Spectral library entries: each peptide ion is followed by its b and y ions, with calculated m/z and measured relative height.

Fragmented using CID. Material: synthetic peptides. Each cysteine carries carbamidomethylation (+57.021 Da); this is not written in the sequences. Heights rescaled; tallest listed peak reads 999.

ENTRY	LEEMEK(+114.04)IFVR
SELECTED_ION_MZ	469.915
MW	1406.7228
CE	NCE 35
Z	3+
m/z	Intensity	label
421.2558	999	y3
388.7425	450	y5++
647.8267	440	y9++
583.3054	430	y8++
534.3398	400	y4
453.2638	360	y6++
437.7024	330	b6++
243.1339	300	b2
632.2596	230	b5
274.1874	190	y2
518.7841	180	y7++
372.1765	170	b3
175.1190	130	y1
503.2170	120	b4
567.7786	100	b8++
874.3975	100	b6
494.2444	80	b7++
211.1315	70	y3++
617.3128	60	b9++
267.6736	50	y4++
776.4777	30	y5
987.4816	20	b7
END

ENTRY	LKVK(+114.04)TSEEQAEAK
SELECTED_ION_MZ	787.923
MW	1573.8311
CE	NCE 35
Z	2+
m/z	Intensity	label
992.4531	999	y9
731.3808	649	y12++
891.4054	549	y8
667.3333	529	y11++
1234.5909	470	y10
1333.6594	430	y11
1357.6958	330	b11
583.3926	280	b4
675.3308	220	y6
714.8701	220	b12++
684.4403	180	b5
1029.5575	160	b8
341.2547	150	b3
900.5149	150	b7
771.4723	140	b6
1228.6532	140	b10
546.2882	130	y5
418.2296	120	y4
804.3734	120	y7
1428.7329	120	b12
1157.6161	90	b9
242.1863	80	b2
617.7991	70	y10++
347.1925	60	y3
679.3515	50	b11++
614.8303	30	b10++
579.3117	20	b9++
450.7611	10	b7++
END

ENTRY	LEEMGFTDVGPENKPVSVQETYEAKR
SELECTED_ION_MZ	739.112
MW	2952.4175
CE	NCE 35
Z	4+
m/z	Intensity	label
904.4376	999	y24+++
817.7432	949	y22+++
861.4233	320	y23+++
947.4518	190	y25+++
749.7133	130	y20+++
798.7360	130	y21+++
644.6656	110	y17+++
966.4947	100	y17++
716.0307	90	y19+++
243.1339	70	b2
372.1765	70	b3
625.6584	60	y16+++
677.6884	40	y18+++
703.8674	40	y12++
937.9839	40	y16++
503.2936	30	y4
1016.0289	30	y18++
1124.0662	30	y20++
707.3069	20	b6
1024.5059	20	y8
1073.5424	20	y19++
560.2385	10	b5
666.3569	10	y5
767.4046	10	y6
896.4472	10	y7
923.3815	10	b8
END

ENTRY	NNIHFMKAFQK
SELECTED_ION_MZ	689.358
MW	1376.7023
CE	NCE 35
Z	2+
m/z	Intensity	label
1036.5397	999	y8
899.4808	666	y7
575.3155	422	y9++
616.3057	355	b10++
626.3045	355	b5
752.4124	333	y6
493.2769	311	y4
342.1772	289	b3
1103.5455	289	b9
479.2361	266	b4
518.7735	266	y8++
757.3450	266	b6
1231.6041	222	b10
632.3370	200	y10++
229.0931	178	b2
621.3719	178	y5
422.2398	133	y3
885.4399	133	b7
956.4771	133	b8
1149.6238	89	y9
552.2764	67	b9++
275.1714	44	y2
443.2236	44	b7++
478.7422	22	b8++
END

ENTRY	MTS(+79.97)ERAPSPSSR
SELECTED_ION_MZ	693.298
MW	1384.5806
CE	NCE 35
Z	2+
m/z	Intensity	label
493.7543	999	y9++
630.3206	460	y6
577.2535	410	y10++
429.2330	400	y8++
685.2375	380	b5
701.3577	280	y7
756.2746	240	b6
446.2358	170	y4
533.2678	110	y5
627.7773	110	y11++
857.4588	40	y8
606.2418	30	b11++
940.3594	30	b8
986.5014	30	y9
262.1510	20	y2
349.1830	20	y3
351.1825	20	y7++
400.0938	20	b3
529.1364	20	b4
562.7258	20	b10++
1153.4998	20	y10
END

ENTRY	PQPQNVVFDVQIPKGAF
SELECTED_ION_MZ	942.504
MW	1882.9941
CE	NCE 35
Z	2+
m/z	Intensity	label
829.9487	999	y15++
519.2925	559	y5
1365.7162	350	b12
1658.8900	250	y15
859.5036	230	y8
1220.6674	190	y11
1121.5990	160	y10
1025.5051	120	b9
632.3766	110	y6
664.3413	90	b6
974.5306	90	y9
1124.5735	80	b10
1252.6321	80	b11
763.4097	70	b7
760.4352	50	y7
910.4781	50	b8
1433.7787	50	y13
422.2398	40	y4
1319.7358	30	y12
451.2299	20	b4
565.2729	20	b5
795.9355	20	b14++
824.4463	20	b15++
893.9780	20	y16++
1462.7689	10	b13
END

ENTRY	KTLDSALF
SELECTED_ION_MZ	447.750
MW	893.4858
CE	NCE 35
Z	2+
m/z	Intensity	label
729.4141	999	b7
166.0863	420	y1
616.3301	170	b6
279.1703	100	y2
365.2107	50	b7++
343.2340	40	b3
437.2395	30	y4
458.2609	30	b4
552.2664	30	y5
545.2930	20	b5
350.2074	10	y3
665.3505	10	y6
END

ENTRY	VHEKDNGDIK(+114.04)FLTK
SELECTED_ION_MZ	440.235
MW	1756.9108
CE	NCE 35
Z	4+
m/z	Intensity	label
417.5423	999	b10+++
508.3130	849	y4
448.1989	410	b8++
504.7409	390	b9++
432.2711	360	y6++
466.5651	360	b11+++
361.2445	330	y3
248.1605	300	y2
537.9424	260	b13+++
375.7291	200	y5++
625.8098	180	b10++
553.6214	150	y13+++
237.1346	130	b2
422.2226	120	y10+++
489.7846	100	y7++
362.1747	90	b6++
147.1128	70	y1
390.6854	70	b7++
383.8803	60	y9+++
260.7927	50	b7+++
575.3168	50	y9++
699.3441	50	b11++
254.6601	30	y4++
366.1772	30	b3
494.2722	30	b4
609.2991	30	b5
750.4509	30	y5
305.1532	20	b5++
518.2953	20	y8++
241.7855	10	b6+++
288.5165	10	y6+++
299.1350	10	b8+++
345.8660	10	y8+++
464.9209	10	y11+++
632.8303	10	y10++
895.3904	10	b8
1008.4745	10	b9
END

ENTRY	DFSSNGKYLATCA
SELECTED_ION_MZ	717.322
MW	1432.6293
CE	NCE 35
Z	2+
m/z	Intensity	label
672.7981	999	b12++
1083.5105	629	b10
1012.4734	509	b9
1184.5582	500	b11
659.8085	450	y12++
586.2742	390	y11++
1084.5092	320	y10
351.1333	250	y3
422.1704	230	y4
250.0856	220	y2
698.3178	220	y6
883.4342	180	y8
592.7828	170	b11++
899.3893	140	b8
535.2545	90	y5
997.4772	90	y9
608.2311	80	b6
551.2096	70	b5
1171.5413	70	y11
263.1026	50	b2
442.2207	50	y8++
499.2422	50	y9++
350.1347	40	b3
368.6667	40	b7++
736.3260	40	b7
542.7582	30	y10++
826.4128	30	y7
506.7404	20	b9++
437.1667	10	b4
END

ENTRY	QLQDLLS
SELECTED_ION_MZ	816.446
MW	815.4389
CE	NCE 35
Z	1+
m/z	Intensity	label
711.4036	999	b6
598.3195	200	b5
485.2354	20	b4
575.3035	20	y5
688.3876	20	y6
370.2085	10	b3
END

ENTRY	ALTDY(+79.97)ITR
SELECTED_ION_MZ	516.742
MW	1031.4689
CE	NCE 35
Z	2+
m/z	Intensity	label
424.6811	999	y6++
848.3550	879	y6
747.3073	240	y5
185.1284	160	b2
632.2803	120	y4
286.1761	100	b3
481.2231	70	y7++
858.3645	70	b7
401.2031	60	b4
175.1190	50	y1
276.1666	50	y2
374.1573	50	y5++
389.2507	50	y3
644.2327	40	b5
757.3168	40	b6
316.6438	10	y4++
END

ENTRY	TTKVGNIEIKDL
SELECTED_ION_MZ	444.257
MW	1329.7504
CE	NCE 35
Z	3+
m/z	Intensity	label
488.3079	999	y4
617.3505	769	y5
422.7424	659	y7++
564.8348	609	y10++
600.3351	490	b11++
601.3304	400	b6
430.2660	330	b4
615.3586	310	y11++
365.7209	280	y6++
357.7109	200	b7++
730.4345	190	y6
375.2238	160	y3
714.4145	140	b7
203.1026	120	b2
331.1976	80	b3
309.1789	70	y5++
500.7873	70	y9++
247.1288	60	y2
301.1689	60	b6++
542.8217	60	b10++
487.2875	50	b5
132.1019	30	y1
478.7742	30	b9++
215.6366	20	b4++
244.1474	20	b5++
843.4570	20	b8
END

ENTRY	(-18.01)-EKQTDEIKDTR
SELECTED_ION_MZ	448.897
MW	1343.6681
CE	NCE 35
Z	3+
m/z	Intensity	label
316.6899	999	y5++
489.2485	929	y8++
276.1666	699	y2
535.2617	599	b9++
391.1936	569	y3
553.2778	549	y9++
519.2885	440	y4
438.7247	330	y7++
584.2675	320	b5
381.2112	300	y6++
240.1343	290	b2
713.3101	180	b6
260.1479	150	y4++
585.7855	110	b10++
368.1928	90	b3
357.1587	80	b6++
632.3726	80	y5
826.3941	70	b7
175.1190	50	y1
469.2405	50	b4
413.7007	30	b7++
761.4152	30	y6
292.6374	20	b5++
477.7482	20	b8++
876.4421	20	y7
END

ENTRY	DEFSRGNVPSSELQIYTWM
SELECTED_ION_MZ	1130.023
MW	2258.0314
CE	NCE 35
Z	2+
m/z	Intensity	label
905.4112	999	b8
1354.6348	729	y11
1055.4974	400	b18++
1659.7972	300	b15
962.4578	200	b17++
1822.8606	140	b16
1546.7133	130	b14
1418.6547	100	b13
600.2487	80	y4
806.3428	60	b7
1305.5706	60	b12
830.4023	50	b15++
911.9340	50	b16++
954.4753	50	y7
1089.4960	50	b10
1923.9083	50	b17
713.3327	40	y5
841.3913	40	y6
1002.4639	40	b9
1007.9882	40	y17++
437.1853	30	y3
635.2784	30	b5
934.4540	30	y16++
1176.5280	30	b11
1453.7031	30	y12
336.1376	20	y2
692.2998	20	b6
1624.7676	20	y14
1083.5179	10	y8
END